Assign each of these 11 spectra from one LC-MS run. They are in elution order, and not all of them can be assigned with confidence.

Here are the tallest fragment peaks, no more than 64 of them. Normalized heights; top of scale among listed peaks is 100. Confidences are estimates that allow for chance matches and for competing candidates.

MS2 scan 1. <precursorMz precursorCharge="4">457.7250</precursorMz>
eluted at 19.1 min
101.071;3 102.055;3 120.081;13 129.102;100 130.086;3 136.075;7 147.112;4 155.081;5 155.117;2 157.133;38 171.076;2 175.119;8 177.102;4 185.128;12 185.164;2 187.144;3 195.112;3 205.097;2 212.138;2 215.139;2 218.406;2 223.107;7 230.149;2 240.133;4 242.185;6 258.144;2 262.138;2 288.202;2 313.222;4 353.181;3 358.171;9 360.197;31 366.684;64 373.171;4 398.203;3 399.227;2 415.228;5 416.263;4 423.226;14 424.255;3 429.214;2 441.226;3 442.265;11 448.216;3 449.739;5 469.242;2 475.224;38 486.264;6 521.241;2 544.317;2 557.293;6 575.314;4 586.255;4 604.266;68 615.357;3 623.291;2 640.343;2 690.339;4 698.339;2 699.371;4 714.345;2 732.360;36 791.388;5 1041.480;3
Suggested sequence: KTGQAPGFSYTDANKN[Deamidated]K
Confidence: 0.85
Also possible: KTGQAPGFSYTDAN[Deamidated]KNK (confidence 0.05)
Theoretical neutral mass: 1826.8799 Da
Intensity explained: 30%
Backbone bonds with an ion: 11 of 16
Protein match: Cytochrome c (CYCS, P62894)
Observed mass: 1826.871 Da
Order not shown by the fragments: K1-T2, G3-Q4, S9-Y10, A13-K15
What each peak is (first sequence):
mz,ion
101.071,Q immonium
120.081,F immonium
129.102,y1-H2O
130.086,y1-NH3
136.075,Y immonium
147.112,y1
212.138,b2-H2O
230.149,b2
262.138,y2
398.203,b4-NH3
415.228,b4
429.214,b9-NH3++
448.216,y12+++
469.242,b5-NH3
486.264,b5
521.241,y9++
575.314,y5
623.291,y11++
640.343,b7
690.339,y6
698.339,y13-H2O++
791.388,y7
1041.480,y9

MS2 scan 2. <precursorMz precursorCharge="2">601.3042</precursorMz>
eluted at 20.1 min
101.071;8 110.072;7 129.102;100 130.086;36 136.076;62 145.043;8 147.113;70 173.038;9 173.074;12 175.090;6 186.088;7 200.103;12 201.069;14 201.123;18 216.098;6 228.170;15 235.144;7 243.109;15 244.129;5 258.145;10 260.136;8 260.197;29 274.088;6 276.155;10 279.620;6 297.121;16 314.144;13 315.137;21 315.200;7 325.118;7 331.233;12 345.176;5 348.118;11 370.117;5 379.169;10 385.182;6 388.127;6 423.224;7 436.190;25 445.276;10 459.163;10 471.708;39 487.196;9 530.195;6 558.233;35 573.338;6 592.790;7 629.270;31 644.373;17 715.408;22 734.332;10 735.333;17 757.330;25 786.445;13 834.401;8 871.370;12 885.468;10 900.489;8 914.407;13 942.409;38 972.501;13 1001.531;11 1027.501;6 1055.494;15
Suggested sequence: no reliable match
Observed mass: 1200.594 Da

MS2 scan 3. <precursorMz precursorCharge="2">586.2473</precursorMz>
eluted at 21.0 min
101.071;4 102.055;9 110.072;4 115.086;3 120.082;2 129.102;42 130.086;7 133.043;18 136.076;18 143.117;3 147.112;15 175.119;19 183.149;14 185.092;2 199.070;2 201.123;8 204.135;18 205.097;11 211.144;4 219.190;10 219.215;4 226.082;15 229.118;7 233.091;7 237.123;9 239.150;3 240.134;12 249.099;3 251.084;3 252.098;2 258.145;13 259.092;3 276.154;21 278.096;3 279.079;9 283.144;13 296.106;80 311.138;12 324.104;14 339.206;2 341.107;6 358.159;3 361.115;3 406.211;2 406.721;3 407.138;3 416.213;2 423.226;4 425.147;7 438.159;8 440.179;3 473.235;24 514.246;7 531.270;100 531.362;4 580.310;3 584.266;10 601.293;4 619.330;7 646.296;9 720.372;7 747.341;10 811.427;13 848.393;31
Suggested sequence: C[Carbamidomethyl]YTTDPC[Carbamidomethyl]VR
Confidence: 0.99
Theoretical neutral mass: 1170.4798 Da
Intensity explained: 44%
Backbone bonds with an ion: 5 of 8
Protein match: Apolipoprotein(a) (LPA, P08519)
Observed mass: 1170.480 Da
Cleavage: one end was not made by the enzyme
Order not shown by the fragments: C1-Y2, P6-V8
What each peak is:
mz,ion
133.043,a1
136.076,Y immonium
175.119,y1
296.106,a2
324.104,b2
407.138,b3-H2O
425.147,b3
514.246,y4-NH3
531.270,y4
646.296,y5
747.341,y6
848.393,y7

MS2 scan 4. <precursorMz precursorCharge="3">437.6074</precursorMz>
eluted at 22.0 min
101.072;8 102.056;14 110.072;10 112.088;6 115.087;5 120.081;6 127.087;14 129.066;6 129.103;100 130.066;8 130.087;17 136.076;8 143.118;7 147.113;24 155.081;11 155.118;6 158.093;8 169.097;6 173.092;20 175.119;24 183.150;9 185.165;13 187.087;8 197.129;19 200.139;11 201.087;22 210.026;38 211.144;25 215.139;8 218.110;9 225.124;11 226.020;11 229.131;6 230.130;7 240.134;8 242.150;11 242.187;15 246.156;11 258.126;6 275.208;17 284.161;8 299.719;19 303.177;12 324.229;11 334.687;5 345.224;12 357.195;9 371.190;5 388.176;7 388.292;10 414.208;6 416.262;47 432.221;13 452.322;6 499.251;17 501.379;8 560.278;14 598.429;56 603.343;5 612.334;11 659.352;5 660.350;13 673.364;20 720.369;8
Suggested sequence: [Delta:H(2)C(2)]-SKEQLTPLIKK
Confidence: 0.85
Theoretical neutral mass: 1309.7969 Da
Intensity explained: 39%
Backbone bonds with an ion: 9 of 10
Protein match: Apolipoprotein A-II (APOA2, P02652)
Observed mass: 1309.800 Da
Order not shown by the fragments: S1-K2
What each peak is:
mz,ion
101.072,Q immonium
102.056,E immonium
129.103,y1-H2O
130.087,y1-NH3
147.113,y1
225.124,b2-NH3
242.150,b2
275.208,y2
299.719,y5++
324.229,PLI internal
357.195,b6++
371.190,b3
388.292,y3
452.322,PLIK internal
499.251,b4
501.379,y4
598.429,y5
612.334,b5

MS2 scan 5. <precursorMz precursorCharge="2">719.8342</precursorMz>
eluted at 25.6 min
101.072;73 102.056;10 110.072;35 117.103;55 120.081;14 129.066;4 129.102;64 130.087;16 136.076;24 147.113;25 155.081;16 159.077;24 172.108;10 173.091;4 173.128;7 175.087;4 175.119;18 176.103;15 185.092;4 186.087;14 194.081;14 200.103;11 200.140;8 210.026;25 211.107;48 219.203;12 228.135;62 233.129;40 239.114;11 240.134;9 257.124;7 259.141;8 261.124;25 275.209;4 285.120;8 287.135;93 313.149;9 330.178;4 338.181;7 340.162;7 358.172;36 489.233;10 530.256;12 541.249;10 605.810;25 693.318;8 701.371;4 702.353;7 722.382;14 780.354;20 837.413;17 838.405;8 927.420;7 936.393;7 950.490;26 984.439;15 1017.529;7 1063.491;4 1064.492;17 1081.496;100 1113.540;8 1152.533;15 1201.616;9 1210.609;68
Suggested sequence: TGQAPGFSYTD[Dehydrated]ANK
Confidence: 0.45
Also possible: TGQAPGFSYT[Dehydrated]DANK (confidence 0.40)
Protein match: Cytochrome c (CYCS, P62894)
Observed mass: 1437.654 Da
What each peak is (first sequence):
mz,ion
101.072,Q immonium
120.081,F immonium
129.102,y1-H2O
130.087,y1-NH3
136.076,Y immonium
147.113,y1
159.077,b2
257.124,GQA internal
259.141,a3
287.135,b3
330.178,a4
340.162,b4-H2O
358.172,b4
530.256,y5
541.249,y10++
693.318,y6
780.354,y7
927.420,y8
984.439,y9
1063.491,y10-H2O
1081.496,y10
1152.533,y11

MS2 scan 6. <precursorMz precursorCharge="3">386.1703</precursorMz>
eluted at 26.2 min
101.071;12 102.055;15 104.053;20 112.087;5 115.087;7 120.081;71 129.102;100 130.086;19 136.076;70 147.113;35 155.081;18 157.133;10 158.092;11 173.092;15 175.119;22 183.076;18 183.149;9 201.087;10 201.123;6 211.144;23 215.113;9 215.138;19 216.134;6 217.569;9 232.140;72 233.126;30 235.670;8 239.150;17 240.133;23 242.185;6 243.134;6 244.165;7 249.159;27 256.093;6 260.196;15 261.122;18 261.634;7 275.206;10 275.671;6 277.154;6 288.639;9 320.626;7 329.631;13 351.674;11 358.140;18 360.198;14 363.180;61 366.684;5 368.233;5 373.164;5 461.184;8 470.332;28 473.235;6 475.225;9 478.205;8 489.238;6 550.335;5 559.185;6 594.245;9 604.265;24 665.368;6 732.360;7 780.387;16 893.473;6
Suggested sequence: EALQGVGDMGR with an aluminium ion in place of three protons (+23.958 Da); the site is not settled
Confidence: 0.90
Protein match: Serum amyloid A-4 protein (SAA4, P35542)
Observed mass: 1155.489 Da
What each peak is:
mz,ion
101.071,Q immonium
102.055,a1
104.053,M immonium
112.087,R-NH3 immonium
158.092,y1-NH3
173.092,a2
175.119,y1
183.076,b2-H2O
201.087,b2
215.113,y2-NH3
232.140,y2
320.626,y6-H2O++
329.631,y6++
358.140,y7++
363.180,y3
559.185,y5

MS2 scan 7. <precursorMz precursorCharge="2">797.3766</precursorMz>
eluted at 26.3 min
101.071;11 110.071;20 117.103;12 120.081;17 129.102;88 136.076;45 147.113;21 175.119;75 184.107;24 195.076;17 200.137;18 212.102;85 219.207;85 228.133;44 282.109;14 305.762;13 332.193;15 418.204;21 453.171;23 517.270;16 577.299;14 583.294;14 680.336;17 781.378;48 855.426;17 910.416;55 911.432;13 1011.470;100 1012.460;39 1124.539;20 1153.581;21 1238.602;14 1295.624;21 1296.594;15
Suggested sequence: NPSGNLTETYVQDR
Confidence: 0.99
Theoretical neutral mass: 1592.7431 Da
Intensity explained: 64%
Backbone bonds with an ion: 11 of 13
Protein match: Filamin-A (FLNA, P21333)
Observed mass: 1592.739 Da
Cleavage: one end was not made by the enzyme
Order not shown by the fragments: N1-P2, Q12-D13
What each peak is:
mz,ion
101.071,Q immonium
136.076,Y immonium
175.119,y1
184.107,a2
195.076,b2-NH3
200.137,NL-CO internal
212.102,b2
228.133,NL internal
282.109,b3-NH3
418.204,y3
453.171,b5-NH3
517.270,y4
583.294,b6
680.336,y5
781.378,y6
910.416,y7
1011.470,y8
1124.539,y9
1238.602,y10
1295.624,y11

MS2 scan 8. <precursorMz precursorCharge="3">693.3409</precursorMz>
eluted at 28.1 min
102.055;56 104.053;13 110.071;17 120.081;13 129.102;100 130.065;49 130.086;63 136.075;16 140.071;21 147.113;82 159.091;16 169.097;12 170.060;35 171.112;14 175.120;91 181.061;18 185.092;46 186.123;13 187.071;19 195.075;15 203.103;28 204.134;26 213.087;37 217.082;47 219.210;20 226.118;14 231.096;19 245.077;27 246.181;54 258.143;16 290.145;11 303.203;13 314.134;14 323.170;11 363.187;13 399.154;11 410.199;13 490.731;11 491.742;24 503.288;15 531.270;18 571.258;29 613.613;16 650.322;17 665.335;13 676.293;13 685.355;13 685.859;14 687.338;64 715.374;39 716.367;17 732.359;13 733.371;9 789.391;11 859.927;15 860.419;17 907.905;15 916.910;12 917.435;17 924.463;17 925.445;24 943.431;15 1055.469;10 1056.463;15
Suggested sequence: ETEGLRQEMSKDLE[Carbamidomethyl]EVK
Confidence: 0.10
Also possible: ETEGLRQEMSKDLEE[Carbamidomethyl]VK (confidence 0.10); ETEGLRQEMSKD[Carbamidomethyl]LEEVK (confidence 0.10)
Observed mass: 2077.001 Da
What each peak is (first sequence):
mz,ion
102.055,a1
104.053,M immonium
129.102,y1-H2O
130.086,y1-NH3
147.113,y1
203.103,a2
213.087,b2-H2O
231.096,b2
246.181,y2
399.154,b4-H2O
650.322,y16+++
687.338,parent-H2O+++
789.391,y6
859.927,y14++
907.905,b15-H2O++
916.910,b15++
924.463,y15++
925.445,b8-H2O
943.431,b8
1056.463,b9-H2O

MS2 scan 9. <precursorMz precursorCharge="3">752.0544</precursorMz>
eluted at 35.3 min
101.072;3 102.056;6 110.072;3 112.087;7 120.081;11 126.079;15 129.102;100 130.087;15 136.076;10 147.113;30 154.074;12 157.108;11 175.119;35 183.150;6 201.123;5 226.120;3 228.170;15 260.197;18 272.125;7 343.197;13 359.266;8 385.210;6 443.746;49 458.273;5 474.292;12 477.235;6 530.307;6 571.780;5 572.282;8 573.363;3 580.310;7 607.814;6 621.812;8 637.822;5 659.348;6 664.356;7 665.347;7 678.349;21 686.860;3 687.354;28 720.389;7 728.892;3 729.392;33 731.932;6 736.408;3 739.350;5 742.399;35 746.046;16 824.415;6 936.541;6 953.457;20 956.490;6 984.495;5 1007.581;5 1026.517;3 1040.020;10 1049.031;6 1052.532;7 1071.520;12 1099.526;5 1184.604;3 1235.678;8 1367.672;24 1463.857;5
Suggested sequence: RGPGGAWAAEVISN[Deamidated]ARENIQR picked at isotope +1
Confidence: 0.80
Observed mass: 2253.141 Da (M+1 peak)
What each peak is:
mz,ion
101.072,Q immonium
102.056,E immonium
112.087,R-NH3 immonium
157.108,y1-H2O
175.119,y1
272.125,AAE internal
443.746,y7++
477.235,b10++
530.307,y4
659.348,y5
746.046,parent-NH3+++
824.415,b9
953.457,b10
984.495,y8-NH3
1040.020,b20++
1049.031,y20++
1052.532,b11
1071.520,y9-NH3
1184.604,y10-NH3
1367.672,b14

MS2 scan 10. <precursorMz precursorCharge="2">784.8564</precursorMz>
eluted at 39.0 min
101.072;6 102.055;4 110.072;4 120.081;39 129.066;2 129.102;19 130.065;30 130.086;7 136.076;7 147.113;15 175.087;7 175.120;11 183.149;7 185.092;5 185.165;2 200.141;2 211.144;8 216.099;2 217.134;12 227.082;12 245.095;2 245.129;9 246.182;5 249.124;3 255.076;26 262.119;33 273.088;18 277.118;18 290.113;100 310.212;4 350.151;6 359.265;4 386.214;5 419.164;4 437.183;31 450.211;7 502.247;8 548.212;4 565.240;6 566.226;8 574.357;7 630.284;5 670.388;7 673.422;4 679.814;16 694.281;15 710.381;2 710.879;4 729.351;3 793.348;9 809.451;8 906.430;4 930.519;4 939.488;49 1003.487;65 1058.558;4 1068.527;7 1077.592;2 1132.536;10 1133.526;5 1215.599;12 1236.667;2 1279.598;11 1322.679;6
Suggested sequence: SW[Oxidation]FEPLVEDM[Oxidation]QR
Confidence: 0.75
Observed mass: 1567.698 Da
What each peak is:
mz,ion
101.072,Q immonium
102.055,E immonium
120.081,F immonium
175.120,y1
183.149,PL-CO internal
211.144,PL internal
249.124,FE-CO internal
262.119,a2
277.118,FE internal
290.113,b2
310.212,PLV internal
350.151,W[Oxidation]F internal
386.214,y3-CH4SO
419.164,b3-H2O
437.183,b3
450.211,y3
502.247,y8++
548.212,b4-H2O
565.240,y4
566.226,b4
630.284,y5-CH4SO
694.281,y5
729.351,y6-CH4SO
793.348,y6
906.430,y7
939.488,y8-CH4SO
1003.487,y8
1068.527,y9-CH4SO
1132.536,y9
1215.599,y10-CH4SO
1279.598,y10

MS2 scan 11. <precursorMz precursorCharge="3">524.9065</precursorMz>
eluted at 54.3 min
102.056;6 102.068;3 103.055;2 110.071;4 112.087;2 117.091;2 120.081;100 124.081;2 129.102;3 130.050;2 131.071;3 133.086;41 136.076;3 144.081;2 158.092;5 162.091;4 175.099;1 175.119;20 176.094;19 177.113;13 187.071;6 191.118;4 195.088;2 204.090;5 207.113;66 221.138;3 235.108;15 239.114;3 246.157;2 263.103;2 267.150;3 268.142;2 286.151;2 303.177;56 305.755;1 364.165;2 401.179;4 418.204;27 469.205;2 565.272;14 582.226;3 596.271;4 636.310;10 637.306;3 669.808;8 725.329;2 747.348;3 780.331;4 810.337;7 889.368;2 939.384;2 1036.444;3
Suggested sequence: SFFSFLGEAFDGAR with a sodium ion in place of a proton (+21.982 Da) (unlocalised)
Confidence: 0.90
Observed mass: 1571.698 Da
What each peak is:
mz,ion
112.087,R-NH3 immonium
120.081,F immonium
158.092,y1-NH3
175.119,y1
207.113,a2
235.108,b2
246.157,y2
263.103,FD internal
286.151,y3-NH3
303.177,y3
364.165,b3-H2O
401.179,y4-NH3
418.204,y4
469.205,b4
565.272,y5
596.271,y11++
636.310,y6
669.808,y12++

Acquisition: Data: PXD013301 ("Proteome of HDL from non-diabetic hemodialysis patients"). Derived from Homo sapiens. The sample: material: HDL from plasma; clinical group: healthy control (potential kidney donor). Proteolytic enzyme: trypsin. Run on Q Exactive.